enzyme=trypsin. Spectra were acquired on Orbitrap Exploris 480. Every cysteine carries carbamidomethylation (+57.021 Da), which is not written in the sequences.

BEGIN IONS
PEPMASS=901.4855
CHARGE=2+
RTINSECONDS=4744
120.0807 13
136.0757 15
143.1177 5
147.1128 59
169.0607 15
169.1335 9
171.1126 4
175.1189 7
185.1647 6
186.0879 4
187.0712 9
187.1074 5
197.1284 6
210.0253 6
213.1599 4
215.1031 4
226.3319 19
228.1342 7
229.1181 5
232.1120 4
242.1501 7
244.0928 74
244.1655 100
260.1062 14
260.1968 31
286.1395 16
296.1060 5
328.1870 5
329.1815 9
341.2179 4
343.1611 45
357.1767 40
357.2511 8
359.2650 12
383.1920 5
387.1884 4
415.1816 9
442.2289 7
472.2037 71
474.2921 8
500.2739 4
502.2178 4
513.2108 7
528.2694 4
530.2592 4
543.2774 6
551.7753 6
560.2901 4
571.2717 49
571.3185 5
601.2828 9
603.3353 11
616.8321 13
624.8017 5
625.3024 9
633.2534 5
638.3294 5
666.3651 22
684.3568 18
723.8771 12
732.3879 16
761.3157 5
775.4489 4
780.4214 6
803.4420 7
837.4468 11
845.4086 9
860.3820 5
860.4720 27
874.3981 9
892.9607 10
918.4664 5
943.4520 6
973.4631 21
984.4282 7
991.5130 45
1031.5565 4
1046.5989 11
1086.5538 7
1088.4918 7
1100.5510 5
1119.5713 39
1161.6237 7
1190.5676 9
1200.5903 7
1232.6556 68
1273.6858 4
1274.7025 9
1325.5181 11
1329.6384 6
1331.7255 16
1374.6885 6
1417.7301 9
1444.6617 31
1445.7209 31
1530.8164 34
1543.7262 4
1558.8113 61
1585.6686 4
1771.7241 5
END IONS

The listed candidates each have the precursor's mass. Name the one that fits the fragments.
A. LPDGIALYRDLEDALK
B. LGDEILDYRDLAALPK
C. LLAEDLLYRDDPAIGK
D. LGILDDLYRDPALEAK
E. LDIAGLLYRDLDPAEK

Candidate B.

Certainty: almost certain
Peaks accounted for:
244.1655	y2
1558.8113	b14
147.1128	y1
1530.8164	a14
1445.7209	b13
286.1395	b3
136.0757	imm(Y)
1046.5989	y9
1190.5676	b10
1274.7025	y11
1417.7301	a13
415.1816	b4
357.2511	y3
1161.6237	y10
1374.6885	b12
143.1177	a2
171.1126	b2
528.2694	b5
500.2739	a5
387.1884	a4